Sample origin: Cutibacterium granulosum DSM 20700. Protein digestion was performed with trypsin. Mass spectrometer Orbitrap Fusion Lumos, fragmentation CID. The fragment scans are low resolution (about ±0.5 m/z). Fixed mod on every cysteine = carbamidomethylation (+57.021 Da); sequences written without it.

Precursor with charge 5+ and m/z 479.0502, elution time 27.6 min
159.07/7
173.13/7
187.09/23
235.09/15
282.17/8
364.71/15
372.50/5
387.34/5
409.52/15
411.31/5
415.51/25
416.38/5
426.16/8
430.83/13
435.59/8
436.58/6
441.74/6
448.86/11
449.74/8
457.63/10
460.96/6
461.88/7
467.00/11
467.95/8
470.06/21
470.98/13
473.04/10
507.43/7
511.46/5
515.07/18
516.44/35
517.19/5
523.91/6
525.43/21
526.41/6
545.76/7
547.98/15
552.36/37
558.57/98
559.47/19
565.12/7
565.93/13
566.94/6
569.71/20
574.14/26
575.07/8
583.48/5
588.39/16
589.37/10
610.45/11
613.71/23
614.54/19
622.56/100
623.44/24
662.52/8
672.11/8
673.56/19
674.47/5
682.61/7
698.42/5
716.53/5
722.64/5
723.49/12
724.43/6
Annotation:
ion	m/z
y5	610.45
y6	723.49
y7^2	430.83
y9^2	515.07
y10^2	558.57
y11^2	622.56
y11^3	415.51
y12^2	672.11
y13^2	722.64
b2	187.09
b9^2	525.43
b3-18	282.17
b10-18^2	565.93
a2	159.07
y6 iso1	724.43
Suggested sequence: VSIYHCGMTVQSAPHLGHIRK
P(correct): 99%
Elemental formula: C104H167N33O28S2; Share of listed intensity explained: 40%; Species: Cutibacterium granulosum